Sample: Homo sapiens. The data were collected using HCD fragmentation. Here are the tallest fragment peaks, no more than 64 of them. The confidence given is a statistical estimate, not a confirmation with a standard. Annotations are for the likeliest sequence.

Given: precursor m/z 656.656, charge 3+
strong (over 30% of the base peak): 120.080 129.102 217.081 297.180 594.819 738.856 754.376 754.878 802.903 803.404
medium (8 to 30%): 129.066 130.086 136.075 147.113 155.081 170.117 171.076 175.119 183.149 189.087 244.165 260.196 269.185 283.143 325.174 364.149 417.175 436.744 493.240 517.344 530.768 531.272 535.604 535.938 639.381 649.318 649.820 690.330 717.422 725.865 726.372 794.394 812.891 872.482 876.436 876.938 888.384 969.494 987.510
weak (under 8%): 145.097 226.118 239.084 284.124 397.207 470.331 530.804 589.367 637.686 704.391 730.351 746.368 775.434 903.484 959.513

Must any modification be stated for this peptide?
None.

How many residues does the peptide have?
Number of residues: 17.

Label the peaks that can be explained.
| m/z | ion |
|---|---|
| 120.080 | imm(F) |
| 129.102 | y1-H2O |
| 130.086 | y1-NH3 |
| 147.113 | y1 |
| 189.087 | a2 |
| 217.081 | b2 |
| 364.149 | b3 |
| 417.175 | internal DFPG |
| 517.344 | y4 |
| 535.604 | y14(3+) |
| 535.938 | y14(3+) M+1 |
| 594.819 | y10(2+) |
| 717.422 | y6 |
| 725.865 | y12(2+) |
| 726.372 | y12(2+) M+1 |
| 754.376 | y13(2+) |
| 754.878 | y13(2+) M+1 |
| 794.394 | y14-NH3(2+) |
| 802.903 | y14(2+) |
| 803.404 | y14(2+) M+1 |
| 876.436 | y15(2+) |
| 876.938 | y15(2+) M+1 |
| 903.484 | y8 |

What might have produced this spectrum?
TDFPGFDERADAETLRK, probability 0.99